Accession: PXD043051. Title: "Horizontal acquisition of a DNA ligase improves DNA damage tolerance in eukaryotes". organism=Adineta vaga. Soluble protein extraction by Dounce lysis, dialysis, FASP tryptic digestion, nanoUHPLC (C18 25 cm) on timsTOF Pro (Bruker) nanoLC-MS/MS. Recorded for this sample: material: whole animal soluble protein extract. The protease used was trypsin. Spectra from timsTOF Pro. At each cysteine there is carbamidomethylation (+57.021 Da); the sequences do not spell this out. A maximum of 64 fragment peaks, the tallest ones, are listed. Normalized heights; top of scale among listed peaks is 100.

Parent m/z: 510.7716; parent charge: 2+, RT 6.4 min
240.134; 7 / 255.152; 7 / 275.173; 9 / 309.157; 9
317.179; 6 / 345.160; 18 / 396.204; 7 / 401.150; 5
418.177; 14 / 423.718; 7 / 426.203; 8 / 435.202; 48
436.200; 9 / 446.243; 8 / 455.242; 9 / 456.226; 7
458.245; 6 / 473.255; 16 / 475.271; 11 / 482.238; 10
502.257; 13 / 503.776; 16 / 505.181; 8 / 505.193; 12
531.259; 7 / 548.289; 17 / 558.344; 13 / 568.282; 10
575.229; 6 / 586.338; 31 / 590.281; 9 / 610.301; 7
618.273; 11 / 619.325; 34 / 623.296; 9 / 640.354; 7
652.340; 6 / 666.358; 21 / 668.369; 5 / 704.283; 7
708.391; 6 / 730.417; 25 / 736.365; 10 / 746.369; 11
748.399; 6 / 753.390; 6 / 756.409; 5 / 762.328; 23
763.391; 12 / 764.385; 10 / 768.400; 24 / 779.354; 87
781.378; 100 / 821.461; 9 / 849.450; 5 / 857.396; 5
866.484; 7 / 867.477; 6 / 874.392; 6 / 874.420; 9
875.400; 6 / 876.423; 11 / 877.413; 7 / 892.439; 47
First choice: KLCALCQK (99%)
PTMs: only the fixed ones | Calculated mass: 1019.5256 Da | Mass error: +3.0 ppm | Intensity explained: 48% | Precursor neutral mass: 1019.529 Da | Stretches of unproven order: none
Explained peaks: 275.173 y2; 435.202 y3; 548.289 y4; 619.325 y5; 779.354 y6; 892.439 y7; 473.255 b4; 586.338 b5; 746.369 b6; 874.420 b7; 418.177 y3-NH3; 531.259 y4-NH3; 762.328 y6-NH3; 455.242 b4-H2O; 456.226 b4-NH3; 857.396 b7-NH3; 558.344 a5; 502.257 p-NH3^2; 345.160 int(LCA); 458.245 int(LCAL); 505.193 int(CALC)